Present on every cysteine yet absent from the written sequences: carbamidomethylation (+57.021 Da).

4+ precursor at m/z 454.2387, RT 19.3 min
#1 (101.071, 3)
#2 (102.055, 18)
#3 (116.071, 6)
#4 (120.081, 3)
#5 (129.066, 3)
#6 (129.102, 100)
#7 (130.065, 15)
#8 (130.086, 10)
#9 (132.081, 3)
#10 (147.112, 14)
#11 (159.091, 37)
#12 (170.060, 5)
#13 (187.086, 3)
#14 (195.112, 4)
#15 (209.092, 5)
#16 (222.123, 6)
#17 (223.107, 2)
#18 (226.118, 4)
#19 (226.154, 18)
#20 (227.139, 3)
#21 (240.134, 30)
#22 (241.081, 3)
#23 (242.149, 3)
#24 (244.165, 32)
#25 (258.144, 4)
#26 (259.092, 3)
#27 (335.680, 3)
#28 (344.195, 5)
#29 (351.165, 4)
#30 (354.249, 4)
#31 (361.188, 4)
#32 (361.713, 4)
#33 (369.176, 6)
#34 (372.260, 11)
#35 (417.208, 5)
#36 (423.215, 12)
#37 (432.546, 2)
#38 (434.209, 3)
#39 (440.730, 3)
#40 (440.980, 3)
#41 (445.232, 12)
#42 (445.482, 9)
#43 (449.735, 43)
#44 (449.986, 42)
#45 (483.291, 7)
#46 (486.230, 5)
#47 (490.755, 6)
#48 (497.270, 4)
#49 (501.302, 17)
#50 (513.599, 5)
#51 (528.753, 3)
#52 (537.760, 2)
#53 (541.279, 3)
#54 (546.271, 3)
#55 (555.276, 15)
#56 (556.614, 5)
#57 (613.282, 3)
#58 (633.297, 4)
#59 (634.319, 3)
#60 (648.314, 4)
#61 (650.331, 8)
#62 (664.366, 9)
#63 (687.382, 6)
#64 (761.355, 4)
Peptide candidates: {"EKEKPKEEEWEKPK": "99%"}
Modifications: none
Elemental formula: C81H128N20O27
Precursor error: -0.0 ppm
Matched intensity: 76%
Backbone bonds with an ion: 8 of 13
Source protein: Serrate RNA effector molecule homolog (SRRT, Q9BXP5)
Protein's organism: Homo sapiens
Measured neutral mass: 1812.926 Da
Order taken from the database: E1-K2, E3-K4, P5-K6
Interpreted peaks:
129.102: y1-H2O
449.735: precursor-H2O 4+
449.986: precursor-NH3 4+
159.091: immonium W
244.165: y2
240.134: b2-H2O
102.055: a1
226.154: y2-H2O
501.302: y4
555.276: b9-H2O 2+
147.112: y1
372.260: y3
130.086: y1-NH3
650.331: y10 2+
483.291: y4-H2O
490.755: b8-H2O 2+
687.382: y5
369.176: b3-H2O
556.614: b13 3+
344.195: y5 2+
497.270: b4-H2O
258.144: b2
354.249: y3-H2O
648.314: b10-H2O 2+
361.713: b6-H2O 2+
335.680: y5-NH3 2+
541.279: internal WEKP
241.081: internal EE-H2O
613.282: internal PKEEE
242.149: y4-H2O 2+
259.092: internal EE
227.139: y2-NH3
528.753: y8-H2O 2+
537.760: y8 2+

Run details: Sample source (organism): Homo sapiens. Conditions of this sample: method: strong cation exchange fractionation; extract: strong cation exchange peptide fraction; fraction: SCX fraction 5. Protease used: trypsin. The fragmentation method was HCD.